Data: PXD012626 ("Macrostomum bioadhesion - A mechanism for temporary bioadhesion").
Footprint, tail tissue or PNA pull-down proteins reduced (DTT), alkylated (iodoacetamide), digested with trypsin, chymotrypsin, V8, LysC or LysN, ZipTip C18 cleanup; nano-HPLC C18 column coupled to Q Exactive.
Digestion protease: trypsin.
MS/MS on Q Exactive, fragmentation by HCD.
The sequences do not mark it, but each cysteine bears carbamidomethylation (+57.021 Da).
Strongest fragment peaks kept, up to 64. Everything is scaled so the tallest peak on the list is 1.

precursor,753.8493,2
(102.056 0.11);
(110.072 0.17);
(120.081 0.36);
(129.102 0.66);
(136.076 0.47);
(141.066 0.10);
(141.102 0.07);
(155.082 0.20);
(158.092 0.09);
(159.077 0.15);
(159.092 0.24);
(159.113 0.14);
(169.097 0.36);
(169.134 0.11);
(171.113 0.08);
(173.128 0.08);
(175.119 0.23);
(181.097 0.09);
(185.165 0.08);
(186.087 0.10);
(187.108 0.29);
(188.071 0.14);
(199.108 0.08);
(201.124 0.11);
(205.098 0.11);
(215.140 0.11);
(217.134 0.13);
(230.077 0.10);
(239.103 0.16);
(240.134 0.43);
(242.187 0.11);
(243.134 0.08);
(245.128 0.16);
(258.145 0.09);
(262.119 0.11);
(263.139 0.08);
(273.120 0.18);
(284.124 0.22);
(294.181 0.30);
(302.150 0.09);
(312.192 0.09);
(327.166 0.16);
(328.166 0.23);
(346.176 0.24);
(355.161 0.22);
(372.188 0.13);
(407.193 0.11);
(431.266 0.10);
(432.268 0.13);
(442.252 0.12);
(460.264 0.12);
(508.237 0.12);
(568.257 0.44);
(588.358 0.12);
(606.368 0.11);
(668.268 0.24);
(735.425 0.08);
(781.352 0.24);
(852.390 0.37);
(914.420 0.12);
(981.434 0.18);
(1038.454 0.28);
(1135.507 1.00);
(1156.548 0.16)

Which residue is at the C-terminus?
Arginine (R).

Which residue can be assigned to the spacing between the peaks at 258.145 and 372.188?
The gap comes to 114.043. The residue that fits is asparagine (N), residue mass 114.043.

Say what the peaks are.
imm(E) (102.056) | int SA-H2O (141.066) | int PG (155.082) | y1-NH3 (158.092) | int SA (159.077) | a2 (159.113) | b2-H2O (169.097) | y1 (175.119) | int AN (186.087) | b2 (187.108) | b3-H2O (240.134) | b3 (258.145) | int SAN (273.120) | int PGE (284.124) | b4-NH3 (355.161) | b4 (372.188) | y4 (508.237) | y10++ (568.257) | y5 (668.268) | y6 (781.352) | y7 (852.390) | y8 (981.434) | y9 (1038.454) | y10 (1135.507)

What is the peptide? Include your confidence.
VSANPGEALCAMMR (near certain)

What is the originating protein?
UspA domain-containing protein (BOX15_Mlig030568g1, A0A267FK68), residues 103 to 116.

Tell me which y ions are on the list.
y1, y4, y5, y6, y7, y8, y9 and y10.

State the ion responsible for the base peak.
m/z 1135.507 is labelled y10, which refers to the last 10 residues (PGEALCAMMR), charge 1+.